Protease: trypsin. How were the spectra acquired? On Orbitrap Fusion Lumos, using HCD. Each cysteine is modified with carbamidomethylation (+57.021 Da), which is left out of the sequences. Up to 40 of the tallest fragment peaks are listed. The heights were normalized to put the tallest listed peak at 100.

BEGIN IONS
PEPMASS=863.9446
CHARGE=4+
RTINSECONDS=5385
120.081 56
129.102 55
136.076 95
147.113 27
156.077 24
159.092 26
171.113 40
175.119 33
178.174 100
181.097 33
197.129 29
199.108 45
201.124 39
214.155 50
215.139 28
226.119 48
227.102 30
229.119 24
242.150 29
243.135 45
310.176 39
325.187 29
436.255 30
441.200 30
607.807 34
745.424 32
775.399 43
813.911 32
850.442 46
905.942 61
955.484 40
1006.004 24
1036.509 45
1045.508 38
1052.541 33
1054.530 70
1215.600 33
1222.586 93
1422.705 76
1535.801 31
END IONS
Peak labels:
| m/z | ion |
|---|---|
| 147.113 | y1 +K |
| 310.176 | y2 +Y |
| 850.442 | y7 |
| 1036.509 | y9 +AD |
| 1222.586 | y10 +W |
| 1422.705 | y12 +SI |
| 1535.801 | y13 +L |
| 905.942 | y16²⁺ +GSM |
| 955.484 | y17²⁺ +V |
| 1006.004 | y18²⁺ +T |
| 1054.530 | y19²⁺ +P |
| 242.150 | b2 +QL |
| 129.102 | y1-H2O |
| 775.399 | b7-NH3 |
| 1215.600 | b11-NH3 |
| 607.807 | b11-H2O²⁺ |
| 214.155 | a2 |
| 171.113 | int(PT-CO) |
| 181.097 | int(PT-H2O) |
| 199.108 | int(PT) |
| 201.124 | int(TV) |
| 227.102 | int(PE) |
| 229.119 | int(EV) |
| 441.200 | int(PEVD) |
| 136.076 | Y immonium |
| 159.092 | W immonium |
ID: QLASTKYPEVDLPTVGSMLSIWADRPSAEYK (0.90)
Elemental formula: C155H242N38O49S | Precursor mass error: +4.6 ppm | Share of listed intensity explained: 68% | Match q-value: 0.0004 | Observed mass: 3451.749 Da | Specificity: one end was not made by the enzyme | Residues whose order the peaks leave open: Q1-L2, A3-L12, G16-M18, S20-I21, A23-D24, R25-E29